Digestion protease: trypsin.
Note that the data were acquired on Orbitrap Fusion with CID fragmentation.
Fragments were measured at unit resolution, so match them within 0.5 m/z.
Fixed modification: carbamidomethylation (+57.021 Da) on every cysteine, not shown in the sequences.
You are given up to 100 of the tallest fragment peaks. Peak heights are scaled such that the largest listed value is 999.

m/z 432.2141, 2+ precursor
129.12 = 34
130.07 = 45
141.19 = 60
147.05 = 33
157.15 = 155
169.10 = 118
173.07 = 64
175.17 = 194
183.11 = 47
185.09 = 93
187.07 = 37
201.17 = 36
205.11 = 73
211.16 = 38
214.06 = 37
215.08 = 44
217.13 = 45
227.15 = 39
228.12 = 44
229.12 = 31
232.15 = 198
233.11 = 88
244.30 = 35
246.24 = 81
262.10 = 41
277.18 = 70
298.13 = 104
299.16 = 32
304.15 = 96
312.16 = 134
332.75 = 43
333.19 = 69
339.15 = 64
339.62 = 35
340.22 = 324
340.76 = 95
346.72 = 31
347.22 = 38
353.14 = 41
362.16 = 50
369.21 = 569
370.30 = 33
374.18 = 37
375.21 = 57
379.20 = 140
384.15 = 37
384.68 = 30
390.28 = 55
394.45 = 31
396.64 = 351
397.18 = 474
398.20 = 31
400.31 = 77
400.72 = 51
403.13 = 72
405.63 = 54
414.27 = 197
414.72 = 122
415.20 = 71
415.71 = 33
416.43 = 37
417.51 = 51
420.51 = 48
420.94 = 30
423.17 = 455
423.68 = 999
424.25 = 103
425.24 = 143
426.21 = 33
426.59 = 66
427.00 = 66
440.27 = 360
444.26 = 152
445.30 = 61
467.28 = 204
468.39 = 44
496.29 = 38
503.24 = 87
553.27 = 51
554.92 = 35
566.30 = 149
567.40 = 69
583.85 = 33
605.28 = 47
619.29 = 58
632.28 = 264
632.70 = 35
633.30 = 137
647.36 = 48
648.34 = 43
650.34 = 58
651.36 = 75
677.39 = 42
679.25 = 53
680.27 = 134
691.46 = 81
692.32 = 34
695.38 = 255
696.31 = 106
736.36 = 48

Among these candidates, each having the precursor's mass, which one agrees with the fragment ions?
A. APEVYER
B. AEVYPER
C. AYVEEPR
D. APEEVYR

Choose A, APEVYER. Compare the matched b and y ions: 9 for A, 5 for B, 3 for C and 7 for D.

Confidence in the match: 0.99
Peaks accounted for: 175.17 [y1], 304.15 [y2], 467.28 [y3], 566.30 [y4], 695.38 [y5], 396.64 [y6++], 169.10 [b2], 298.13 [b3], 397.18 [b4], 157.15 [y1-H2O], 379.20 [b4-H2O], 141.19 [a2], 423.68 [parent-H2O++], 398.20 [b4 M+1], 468.39 [y3 M+1], 567.40 [y4 M+1], 696.31 [y5 M+1]